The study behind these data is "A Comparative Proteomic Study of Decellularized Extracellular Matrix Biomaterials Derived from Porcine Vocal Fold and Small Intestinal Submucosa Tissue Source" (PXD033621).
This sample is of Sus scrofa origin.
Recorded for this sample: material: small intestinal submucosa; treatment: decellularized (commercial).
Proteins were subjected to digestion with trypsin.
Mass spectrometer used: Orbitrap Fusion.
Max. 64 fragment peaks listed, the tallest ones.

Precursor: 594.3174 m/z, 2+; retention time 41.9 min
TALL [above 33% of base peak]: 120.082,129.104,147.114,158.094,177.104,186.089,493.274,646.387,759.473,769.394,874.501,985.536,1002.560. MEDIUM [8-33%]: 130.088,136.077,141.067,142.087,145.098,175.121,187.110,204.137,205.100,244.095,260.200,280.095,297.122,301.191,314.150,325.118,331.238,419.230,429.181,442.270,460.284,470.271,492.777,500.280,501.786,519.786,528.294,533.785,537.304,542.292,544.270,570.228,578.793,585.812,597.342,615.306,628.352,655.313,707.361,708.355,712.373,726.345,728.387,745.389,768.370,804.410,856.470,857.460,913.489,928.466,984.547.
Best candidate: NAQDLK[+58.0055]EAIK (fair)
Fragment assignments:
* 874.501 = y7
* 158.094 = a2
* 493.274 = y8-NH3++
* 1002.560 = y8
* 147.114 = y1
* 186.089 = b2
* 759.473 = y6
* 129.104 = y1-H2O
* 646.387 = y5
* 985.536 = y8-NH3
* 492.777 = y8-H2O++
* 460.284 = y4
* 537.304 = y9++
* 331.238 = y3
* 130.088 = y1-NH3
* 314.150 = b3
* 585.812 = parent-NH3++
* 244.095 = int QD
* 528.294 = y9-H2O++
* 260.200 = y2
* 297.122 = b3-NH3
* 544.270 = int DLK[+58.0055]E
* 500.280 = int LK[+58.0055]EA
* 501.786 = y8++
* 442.270 = y4-H2O
* 429.181 = b4
* 984.547 = y8-H2O